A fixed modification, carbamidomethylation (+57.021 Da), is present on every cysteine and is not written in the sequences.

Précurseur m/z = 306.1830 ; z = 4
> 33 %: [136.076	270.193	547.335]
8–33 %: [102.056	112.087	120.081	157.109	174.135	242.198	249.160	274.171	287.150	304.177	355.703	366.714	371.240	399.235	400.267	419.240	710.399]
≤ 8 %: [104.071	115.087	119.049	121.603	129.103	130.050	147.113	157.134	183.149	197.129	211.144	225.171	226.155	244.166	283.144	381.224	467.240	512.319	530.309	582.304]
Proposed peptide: RLELYFRPK
Reliability: firm, 99%
Mass error: -0.1 ppm
Matched intensity: 73%
Backbone bonds with an ion: 7 of 8
Protein: General transcription factor 3C polypeptide 5 (GTF3C5, Q9Y5Q8)
Protein's organism: Homo sapiens
Fragment matches: {"imm E": 102.056, "imm R-NH3": 112.087, "imm F": 120.081, "y1-H2O": 129.103, "imm Y": 136.076, "y1": 147.113, "y2-H2O": 226.155, "a2": 242.198, "y2": 244.166, "b2": 270.193, "y4++": 274.171, "int. FR": 304.177, "y5++": 355.703, "a3": 371.240, "b3-H2O": 381.224, "b3": 399.235, "y3": 400.267, "int. YFR": 467.240, "b4": 512.319, "y4-NH3": 530.309, "y4": 547.335, "y5": 710.399}

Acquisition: The biological source of the sample is Homo sapiens. Sample details: strain: HEK293; material: cells; method: SILAC labelling; fraction: 13. Digestion protease: trypsin. The data were collected using HCD fragmentation.